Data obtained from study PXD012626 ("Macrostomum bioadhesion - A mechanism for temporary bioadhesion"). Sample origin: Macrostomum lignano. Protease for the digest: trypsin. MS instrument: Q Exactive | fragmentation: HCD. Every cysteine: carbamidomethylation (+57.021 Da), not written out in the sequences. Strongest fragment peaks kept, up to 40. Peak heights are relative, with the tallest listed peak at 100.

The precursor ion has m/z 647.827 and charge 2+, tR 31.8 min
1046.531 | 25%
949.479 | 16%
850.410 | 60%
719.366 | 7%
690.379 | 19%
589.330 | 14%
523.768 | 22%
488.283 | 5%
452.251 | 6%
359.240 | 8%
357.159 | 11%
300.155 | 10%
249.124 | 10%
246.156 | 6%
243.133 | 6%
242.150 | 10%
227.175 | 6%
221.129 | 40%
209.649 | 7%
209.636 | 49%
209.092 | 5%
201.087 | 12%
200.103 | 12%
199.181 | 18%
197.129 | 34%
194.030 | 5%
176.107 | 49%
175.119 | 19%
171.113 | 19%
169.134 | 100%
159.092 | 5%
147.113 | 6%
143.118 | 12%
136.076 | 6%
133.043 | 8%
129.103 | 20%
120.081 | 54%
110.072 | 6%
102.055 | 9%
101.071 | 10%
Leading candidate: FTPVCTTELAR [0.99]
Calculated mass: 1293.6387 Da
Bond coverage: 9 of 10
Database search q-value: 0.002
Neutral mass: 1293.639 Da
Stretches of unproven order: F1-T2
Fragment ions: 102.06 imm E, 120.08 imm F, 133.04 imm C(cam), 175.12 y1+, 221.13 a2+, 246.16 y2+, 249.12 b2+, 357.16 PVC internal, 359.24 y3+, 488.28 y4+, 523.77 y9++, 589.33 y5+, 690.38 y6+, 850.41 y7+, 949.48 y8+, 1046.53 y9+